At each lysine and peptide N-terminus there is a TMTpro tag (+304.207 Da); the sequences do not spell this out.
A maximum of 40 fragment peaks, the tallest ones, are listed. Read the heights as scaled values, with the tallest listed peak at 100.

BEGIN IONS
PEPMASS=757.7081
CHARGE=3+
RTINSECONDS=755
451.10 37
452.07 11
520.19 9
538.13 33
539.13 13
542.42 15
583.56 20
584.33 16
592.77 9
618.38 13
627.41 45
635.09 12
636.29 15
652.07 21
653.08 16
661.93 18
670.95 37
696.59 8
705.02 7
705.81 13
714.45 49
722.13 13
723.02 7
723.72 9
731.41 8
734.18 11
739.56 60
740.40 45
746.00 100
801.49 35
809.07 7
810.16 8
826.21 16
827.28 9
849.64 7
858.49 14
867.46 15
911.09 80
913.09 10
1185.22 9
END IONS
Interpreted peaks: 451.10: y1; 452.07: y1 iso1; 520.19: b2 or y2-H2O; 538.13: y2; 539.13: y2 iso1; 542.42: b8++; 583.56: b9-H2O++; 592.77: b9++; 627.41: b10-H2O++; 635.09: y3-NH3; 636.29: b10++; 652.07: y3; 670.95: b11-H2O++; 714.45: b12-H2O++; 722.13: y4-NH3; 723.02: y4-NH3 iso1; 723.72: b12++; 801.49: b14-H2O++; 809.07: y5-NH3; 810.16: b14++; 826.21: y5; 827.28: y5 iso1; 858.49: b15-H2O++; 867.46: b15++ or y15-H2O++; 911.09: b16++; 913.09: y6
First choice: NTSSTSNSTSSSSSNSK (prob. 0.90)
Modifications: only the fixed ones; Formula: C76[13C]14H153N23[15N]4O40; Calculated monoisotopic mass: 2270.1119 Da; Intensity explained: 63%; Bond coverage: 8 of 16; Measured neutral mass: 2270.102 Da; Specificity: one end was not made by the enzyme; Residues whose order the peaks leave open: N1-S8

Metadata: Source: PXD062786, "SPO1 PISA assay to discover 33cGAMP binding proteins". The biological source of the sample is Bacillus phage SPO1. Conditions of this sample: material: phage-infected cell lysate; extract: soluble protein after heat treatment (PISA); multiplexed conditions: buffer control, 3′3′-cGAMP 200 µM, 3′3′-cGG 200 µM; heat gradient 48–58 °C. The sample was digested using trypsin. MS/MS on Orbitrap Eclipse, fragmentation by CID. Low-resolution MS/MS; allow 0.5 m/z on fragment masses.